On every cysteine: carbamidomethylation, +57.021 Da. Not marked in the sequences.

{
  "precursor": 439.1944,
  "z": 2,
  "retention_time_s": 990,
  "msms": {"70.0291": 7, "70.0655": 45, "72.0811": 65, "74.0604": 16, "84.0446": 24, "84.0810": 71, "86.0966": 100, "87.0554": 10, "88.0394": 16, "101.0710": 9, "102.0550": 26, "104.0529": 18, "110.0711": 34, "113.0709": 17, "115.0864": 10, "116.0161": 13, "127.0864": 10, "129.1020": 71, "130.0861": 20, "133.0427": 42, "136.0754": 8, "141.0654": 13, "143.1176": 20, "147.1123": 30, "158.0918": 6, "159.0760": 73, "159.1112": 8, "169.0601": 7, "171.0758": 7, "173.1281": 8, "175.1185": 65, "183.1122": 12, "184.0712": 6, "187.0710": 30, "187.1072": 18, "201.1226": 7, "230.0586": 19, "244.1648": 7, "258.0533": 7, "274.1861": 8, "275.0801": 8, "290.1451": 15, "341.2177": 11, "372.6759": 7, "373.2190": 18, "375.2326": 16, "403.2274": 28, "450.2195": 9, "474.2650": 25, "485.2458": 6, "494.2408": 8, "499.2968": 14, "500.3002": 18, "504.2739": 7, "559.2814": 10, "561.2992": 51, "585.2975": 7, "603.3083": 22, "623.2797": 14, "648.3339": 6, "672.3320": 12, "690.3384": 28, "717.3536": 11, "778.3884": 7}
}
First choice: CNEALDR
P(correct): 0.99
PTMs: only the fixed ones
Calculated monoisotopic mass: 876.3760 Da
Mass error: -2.0 ppm
Explained intensity: 31%
Bonds covered: 6 of 6
From protein: Tubulin polymerization-promoting protein family member 3 (MEDL_2825, A0A8S3PTW7)
Position in protein: 98-104
Species: Mytilus edulis
Peaks accounted for: 175.12 (y1), 290.15 (y2), 403.23 (y3), 474.27 (y4), 603.31 (y5), 717.35 (y6), 275.08 (b2), 158.09 (y1-NH3), 585.30 (y5-H2O), 258.05 (b2-NH3), 133.04 (a1), 84.04 (E-H2O immonium), 86.10 (L/I immonium), 87.06 (N immonium), 88.04 (D immonium), 102.06 (E immonium)

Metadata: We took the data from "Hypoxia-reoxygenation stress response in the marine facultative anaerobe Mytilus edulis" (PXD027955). Derived from Mytilus edulis. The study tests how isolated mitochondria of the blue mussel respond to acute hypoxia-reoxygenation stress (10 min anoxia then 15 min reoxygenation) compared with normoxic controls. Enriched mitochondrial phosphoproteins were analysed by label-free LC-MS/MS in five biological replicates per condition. Experimental condition: material: digestive gland mitochondria; extract: phosphoprotein enrichment; treatment: hypoxia-reoxygenation (10 min anoxia, 15 min reoxygenation). The peptides come from proteins digested with trypsin. The data come from Q Exactive.